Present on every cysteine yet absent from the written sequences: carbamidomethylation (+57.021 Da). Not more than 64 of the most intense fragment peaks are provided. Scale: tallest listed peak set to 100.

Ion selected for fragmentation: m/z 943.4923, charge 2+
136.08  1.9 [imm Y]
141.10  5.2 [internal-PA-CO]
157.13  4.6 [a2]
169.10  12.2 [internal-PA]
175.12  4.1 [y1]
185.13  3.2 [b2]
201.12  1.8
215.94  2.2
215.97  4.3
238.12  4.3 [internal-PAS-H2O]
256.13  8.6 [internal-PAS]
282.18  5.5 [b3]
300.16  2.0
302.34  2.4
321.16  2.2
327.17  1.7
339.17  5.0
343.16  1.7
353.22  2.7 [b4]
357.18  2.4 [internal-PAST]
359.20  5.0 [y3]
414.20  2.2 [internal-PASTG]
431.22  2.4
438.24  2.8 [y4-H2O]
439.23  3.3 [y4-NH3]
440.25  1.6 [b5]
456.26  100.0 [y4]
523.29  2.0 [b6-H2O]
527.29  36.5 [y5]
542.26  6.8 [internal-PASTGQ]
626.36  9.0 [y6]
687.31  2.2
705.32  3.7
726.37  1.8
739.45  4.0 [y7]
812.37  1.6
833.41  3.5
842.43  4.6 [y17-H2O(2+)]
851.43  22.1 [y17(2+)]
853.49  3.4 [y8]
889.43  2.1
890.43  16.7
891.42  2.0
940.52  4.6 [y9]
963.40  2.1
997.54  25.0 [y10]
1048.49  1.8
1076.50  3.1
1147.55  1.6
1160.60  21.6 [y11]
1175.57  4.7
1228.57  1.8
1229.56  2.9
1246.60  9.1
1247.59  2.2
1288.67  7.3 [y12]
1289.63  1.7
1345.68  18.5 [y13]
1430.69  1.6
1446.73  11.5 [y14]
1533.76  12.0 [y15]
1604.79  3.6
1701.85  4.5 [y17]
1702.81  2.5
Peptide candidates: {"ALPASTGQYGSNLVAPPSR": "99%"}
PTMs: none; Molecular formula: C82H132N24O27; Calculated mass: 1884.9694 Da; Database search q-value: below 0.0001; Neutral mass: 1884.970 Da; Order not fixed by the main ion series: A1-L2, P17-S18

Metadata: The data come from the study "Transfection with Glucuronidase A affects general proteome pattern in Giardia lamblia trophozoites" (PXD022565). The material is from Giardia duodenalis assemblage B. Sample conditions: strain: WBC6; material: trophozoites; genotype: wild type (untransfected); medium: modified TYI-S-33. Peptides were produced with trypsin as the protease. Tandem mass spectra were obtained on Q Exactive HF by means of HCD fragmentation.